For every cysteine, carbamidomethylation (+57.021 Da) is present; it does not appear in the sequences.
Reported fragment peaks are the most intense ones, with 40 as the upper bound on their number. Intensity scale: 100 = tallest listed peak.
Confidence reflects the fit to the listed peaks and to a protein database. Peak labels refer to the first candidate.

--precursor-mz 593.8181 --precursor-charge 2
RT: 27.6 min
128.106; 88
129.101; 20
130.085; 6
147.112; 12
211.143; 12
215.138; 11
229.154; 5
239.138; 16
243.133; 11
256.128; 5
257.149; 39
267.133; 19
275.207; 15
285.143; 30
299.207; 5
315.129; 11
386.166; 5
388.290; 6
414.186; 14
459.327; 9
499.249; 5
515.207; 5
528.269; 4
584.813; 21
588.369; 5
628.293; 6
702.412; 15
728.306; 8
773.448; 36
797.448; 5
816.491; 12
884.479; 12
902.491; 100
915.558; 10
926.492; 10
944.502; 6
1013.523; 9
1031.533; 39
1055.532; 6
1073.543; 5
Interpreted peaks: [(147.112, "y1+ +K"), (275.207, "y2+ +K"), (388.290, "y3+ +L"), (459.327, "y4+ +A"), (588.369, "y5+ +E"), (702.412, "y6+ +N"), (773.448, "y7+ +A"), (902.491, "y8+ +E"), (1031.533, "y9+ +E"), (285.143, "b2+ +[Acetyl]-IE"), (414.186, "b3+ +E"), (728.306, "b6+ +ANE"), (129.101, "y1-H2O+"), (130.085, "y1-NH3+"), (884.479, "y8-H2O+"), (1013.523, "y9-H2O+"), (267.133, "b2-H2O+"), (128.106, "a1+"), (257.149, "a2+"), (584.813, "parent-H2O++"), (315.129, "int. EAN"), (386.166, "int. ANEA")]
ID: [Acetyl]-IEEANEALKK (confidence 0.80)
Precursor neutral mass: 1185.622 Da

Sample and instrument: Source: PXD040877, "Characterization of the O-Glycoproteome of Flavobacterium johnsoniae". Sample from Flavobacterium johnsoniae UW101. Experimental condition: strain: UW101; extract: SDS-PAGE gel bands, trypsin digest. The protease here was trypsin. MS instrument: Orbitrap Fusion Lumos.